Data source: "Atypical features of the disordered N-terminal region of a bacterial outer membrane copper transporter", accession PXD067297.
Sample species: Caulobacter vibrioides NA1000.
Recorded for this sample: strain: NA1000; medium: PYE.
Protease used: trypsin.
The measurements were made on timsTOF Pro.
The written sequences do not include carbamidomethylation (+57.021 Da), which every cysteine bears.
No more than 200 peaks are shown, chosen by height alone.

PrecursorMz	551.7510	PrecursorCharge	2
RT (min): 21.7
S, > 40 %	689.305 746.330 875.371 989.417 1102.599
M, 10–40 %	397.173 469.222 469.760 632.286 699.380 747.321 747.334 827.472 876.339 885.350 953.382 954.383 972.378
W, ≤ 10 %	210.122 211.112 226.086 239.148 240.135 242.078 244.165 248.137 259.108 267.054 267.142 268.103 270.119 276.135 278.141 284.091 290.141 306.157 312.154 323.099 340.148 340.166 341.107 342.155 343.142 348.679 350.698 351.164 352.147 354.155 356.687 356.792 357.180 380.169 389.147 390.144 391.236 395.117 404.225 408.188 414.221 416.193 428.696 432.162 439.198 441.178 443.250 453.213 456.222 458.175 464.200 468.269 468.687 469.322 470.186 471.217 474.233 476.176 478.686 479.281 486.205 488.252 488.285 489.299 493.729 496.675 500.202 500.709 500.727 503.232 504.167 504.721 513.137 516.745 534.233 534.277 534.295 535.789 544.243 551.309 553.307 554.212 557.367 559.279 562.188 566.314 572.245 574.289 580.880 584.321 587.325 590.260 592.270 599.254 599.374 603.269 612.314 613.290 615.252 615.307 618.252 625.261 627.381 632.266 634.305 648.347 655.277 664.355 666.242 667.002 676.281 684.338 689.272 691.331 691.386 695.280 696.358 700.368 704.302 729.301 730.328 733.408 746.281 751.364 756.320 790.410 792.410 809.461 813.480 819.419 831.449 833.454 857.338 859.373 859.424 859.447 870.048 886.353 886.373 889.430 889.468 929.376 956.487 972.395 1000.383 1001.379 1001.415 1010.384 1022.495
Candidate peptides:
1) LNEGGYYMR: confident, 99%
Modified residues: none | Theoretical neutral mass: 1101.4913 Da | Precursor mass error: -3.5 ppm | Intensity explained: 41% | Bonds covered: 7 of 8 | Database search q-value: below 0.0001 | Species: Caulobacter vibrioides | Precursor neutral mass: 1101.487 Da | Order taken from the database: M8-R9
Peak identities: 306.16 is y2, 469.22 is y3, 632.29 is y4, 689.31 is y5, 746.33 is y6, 875.37 is y7, 989.42 is y8, 357.18 is b3, 471.22 is b5, 615.25 is y4-17, 729.30 is y6-17, 972.40 is y8-17, 486.21 is y8-18^2, 210.12 is b2-18, 340.15 is b3-17, 397.17 is b4-17, 453.21 is b5-18, 441.18 is internal-GGYY, 458.18 is internal-YYM, 747.33 is y6 13C